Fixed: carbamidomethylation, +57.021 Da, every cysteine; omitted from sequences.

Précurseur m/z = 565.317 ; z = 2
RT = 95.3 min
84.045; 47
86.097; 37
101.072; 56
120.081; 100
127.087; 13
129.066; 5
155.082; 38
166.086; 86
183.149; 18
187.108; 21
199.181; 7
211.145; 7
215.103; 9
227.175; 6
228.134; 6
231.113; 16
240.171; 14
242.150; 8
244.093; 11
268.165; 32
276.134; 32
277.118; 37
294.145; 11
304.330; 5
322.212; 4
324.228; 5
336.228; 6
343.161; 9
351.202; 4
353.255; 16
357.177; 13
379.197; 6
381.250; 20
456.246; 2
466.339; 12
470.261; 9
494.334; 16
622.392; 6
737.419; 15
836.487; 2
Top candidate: GPILLQDVQF
How sure: 99%
Elemental formula: C53H84N12O15 | Theoretical neutral mass: 1128.6179 Da | Intensity explained: 94% | Cleavage: one end was not made by the enzyme
Explained peaks:
84.045; 47 (Imm-Q-NH3)
86.097; 37 (Imm-L/I)
101.072; 56 (Imm-Q)
120.081; 100 (Imm-F)
127.087; 13 (a2)
129.066; 5 (n/a)
155.082; 38 (b2)
166.086; 86 (y1)
183.149; 18 (internal-PI-CO)
187.108; 21 (internal-DV-CO)
199.181; 7 (internal-IL-CO)
211.145; 7 (internal-PI)
215.103; 9 (internal-DV)
227.175; 6 (internal-IL)
228.134; 6 (internal-VQ)
231.113; 16 (n/a)
240.171; 14 (a3)
242.150; 8 (internal-LQ)
244.093; 11 (internal-QD)
268.165; 32 (b3)
276.134; 32 (y2-H2O)
277.118; 37 (y2-NH3)
294.145; 11 (y2)
304.330; 5 (n/a)
322.212; 4 (n/a)
324.228; 5 (internal-PIL)
336.228; 6 (n/a)
343.161; 9 (internal-QDV)
351.202; 4 (n/a)
353.255; 16 (a4)
357.177; 13 (internal-LQD)
379.197; 6 (n/a)
381.250; 20 (b4)
456.246; 2 (internal-LQDV)
466.339; 12 (a5)
470.261; 9 (internal-LLQD)
494.334; 16 (b5)
622.392; 6 (b6)
737.419; 15 (b7)
836.487; 2 (b8)

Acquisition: Digestion protease: trypsin. The peptides were measured on Q Exactive.